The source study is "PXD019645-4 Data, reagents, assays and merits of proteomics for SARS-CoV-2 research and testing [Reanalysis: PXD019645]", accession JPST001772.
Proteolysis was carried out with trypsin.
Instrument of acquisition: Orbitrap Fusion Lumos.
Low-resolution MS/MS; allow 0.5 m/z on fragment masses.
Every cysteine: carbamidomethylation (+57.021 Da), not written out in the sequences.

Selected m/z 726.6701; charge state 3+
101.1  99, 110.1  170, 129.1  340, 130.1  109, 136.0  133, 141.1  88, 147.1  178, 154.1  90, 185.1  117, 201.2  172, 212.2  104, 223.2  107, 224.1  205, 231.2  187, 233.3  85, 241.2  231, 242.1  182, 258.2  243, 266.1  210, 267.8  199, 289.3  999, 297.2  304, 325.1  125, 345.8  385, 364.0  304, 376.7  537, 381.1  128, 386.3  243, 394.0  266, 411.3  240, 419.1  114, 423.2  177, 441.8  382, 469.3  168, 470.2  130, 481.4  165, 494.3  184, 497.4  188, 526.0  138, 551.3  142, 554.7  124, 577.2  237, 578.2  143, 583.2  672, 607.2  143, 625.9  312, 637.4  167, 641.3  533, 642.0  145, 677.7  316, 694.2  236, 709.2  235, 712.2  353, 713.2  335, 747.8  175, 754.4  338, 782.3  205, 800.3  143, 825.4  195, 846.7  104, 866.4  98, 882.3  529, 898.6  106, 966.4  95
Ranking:
#1 KHDIM[Oxidation]IQENGNGLECFEK (near certain, 99%)
Elemental formula: C91H144N26O32S2 | Precursor error: +0.2 ppm | Intensity explained: 35% | Cleavages seen: 11 of 17 | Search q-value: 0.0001 | Residues the ladder does not order: K1-H2, Q7-N11, F16-E17
Identified fragments: 147.1 y1; 423.2 y3; 212.2 y3 2+; 583.2 y4; 712.2 y5; 825.4 y6; 882.3 y7; 266.1 b2; 381.1 b3; 494.3 b4; 641.3 b5; 754.4 b6; 677.7 b12 2+; 129.1 y1-H2O; 694.2 y5-H2O; 101.1 a1; 441.8 b7 2+ or y7 2+; 110.1 immonium H